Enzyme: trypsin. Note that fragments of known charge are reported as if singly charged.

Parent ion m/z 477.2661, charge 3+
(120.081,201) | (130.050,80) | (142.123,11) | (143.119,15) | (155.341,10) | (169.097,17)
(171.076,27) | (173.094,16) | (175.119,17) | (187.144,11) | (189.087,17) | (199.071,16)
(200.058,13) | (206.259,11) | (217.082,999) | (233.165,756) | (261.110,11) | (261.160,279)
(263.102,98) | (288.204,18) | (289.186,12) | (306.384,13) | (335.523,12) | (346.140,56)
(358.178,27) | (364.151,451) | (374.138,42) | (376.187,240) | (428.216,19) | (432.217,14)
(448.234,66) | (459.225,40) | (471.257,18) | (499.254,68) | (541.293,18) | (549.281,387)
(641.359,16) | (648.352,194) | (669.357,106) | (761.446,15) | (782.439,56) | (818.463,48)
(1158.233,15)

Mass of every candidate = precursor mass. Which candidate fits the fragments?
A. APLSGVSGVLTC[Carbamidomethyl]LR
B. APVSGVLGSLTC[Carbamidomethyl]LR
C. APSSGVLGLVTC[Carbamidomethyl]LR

It's C: APSSGVLGLVTC[Carbamidomethyl]LR.

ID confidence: 0.99
Annotation: 549.281 (y4), 648.352 (y5), 669.357 (b8), 499.254 (b6), 448.234 (y3), 782.439 (b9), 818.463 (y7), 428.216 (PSSGV internal), 471.257 (precursor-H2O(3+)), 288.204 (y2), 175.119 (y1), 169.097 (b2), 641.359 (a8)